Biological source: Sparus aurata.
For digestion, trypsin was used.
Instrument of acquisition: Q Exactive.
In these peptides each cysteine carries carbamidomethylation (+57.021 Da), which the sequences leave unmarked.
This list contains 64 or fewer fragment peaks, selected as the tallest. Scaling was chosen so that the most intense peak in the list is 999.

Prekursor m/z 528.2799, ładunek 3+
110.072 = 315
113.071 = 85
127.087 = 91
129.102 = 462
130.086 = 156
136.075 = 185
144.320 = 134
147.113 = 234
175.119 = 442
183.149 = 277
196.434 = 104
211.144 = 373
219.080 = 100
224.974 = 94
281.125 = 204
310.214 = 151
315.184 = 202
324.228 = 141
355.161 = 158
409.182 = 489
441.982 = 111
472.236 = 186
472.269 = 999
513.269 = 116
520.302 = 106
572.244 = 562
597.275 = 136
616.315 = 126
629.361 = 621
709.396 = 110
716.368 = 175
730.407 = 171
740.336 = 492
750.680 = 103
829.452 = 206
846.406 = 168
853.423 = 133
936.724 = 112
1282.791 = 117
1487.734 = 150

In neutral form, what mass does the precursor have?
1581.818 Da, obtained as 3 × (m/z − 1.00728).

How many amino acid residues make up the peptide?
13 amino acid residues.

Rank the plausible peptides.
[+42.0106]-THQYPALTPEQKK
Chance of being right: 0.99
Not ruled out: none close

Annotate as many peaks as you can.
110.072,imm H
129.102,y1-H2O
130.086,y1-NH3
136.075,imm Y
147.113,y1
281.125,b2
315.184,y5²⁺
355.161,int PEQ
409.182,b3
572.244,b4
629.361,y5
730.407,y6
740.336,b6
853.423,b7

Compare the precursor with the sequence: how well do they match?
Taking 528.2790 as the calculated m/z, the error equals +1.7 ppm.

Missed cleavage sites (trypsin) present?
The sequence shows 1: after K12.